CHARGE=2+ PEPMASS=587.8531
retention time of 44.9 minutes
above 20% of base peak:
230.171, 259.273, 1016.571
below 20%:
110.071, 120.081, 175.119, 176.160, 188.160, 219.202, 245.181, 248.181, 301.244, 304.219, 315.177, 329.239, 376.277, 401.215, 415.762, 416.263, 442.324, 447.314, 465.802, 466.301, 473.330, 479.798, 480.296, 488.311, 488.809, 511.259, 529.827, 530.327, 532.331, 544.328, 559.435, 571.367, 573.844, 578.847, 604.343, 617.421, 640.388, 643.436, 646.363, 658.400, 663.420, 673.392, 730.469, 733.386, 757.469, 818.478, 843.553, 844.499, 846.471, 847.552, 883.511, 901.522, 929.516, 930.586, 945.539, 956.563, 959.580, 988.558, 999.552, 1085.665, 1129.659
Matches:
1) (tmt)-VLESVSGVR (confidence 99%)
Calculated monoisotopic mass: 1173.6920 Da
Share of listed intensity explained: 25%
Cleavages seen: 8 of 8
Protein: Probable multidrug resistance ABC transporter ATP-binding/permease protein YheI (yheI, O07550)
Protein's organism: Bacillus subtilis
Precursor neutral mass: 1173.692 Da
Stretches of unproven order: none
Fragment annotation: 175.119 (y1) | 230.171 (intact tag) | 301.244 (a1) | 329.239 (b1) | 401.215 (y4-NH3) | 442.324 (b2) | 571.367 (b3) | 578.847 (precursor-H2O 2+) | 604.343 (y6) | 640.388 (b4-H2O) | 658.400 (b4) | 733.386 (y7) | 757.469 (b5) | 844.499 (b6) | 846.471 (y8) | 883.511 (b7-H2O) | 901.522 (b7)

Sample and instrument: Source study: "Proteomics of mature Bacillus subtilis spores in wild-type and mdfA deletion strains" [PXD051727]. The sample analysed here came from Bacillus subtilis PY79. Protease: trypsin. Data were collected on Orbitrap Fusion.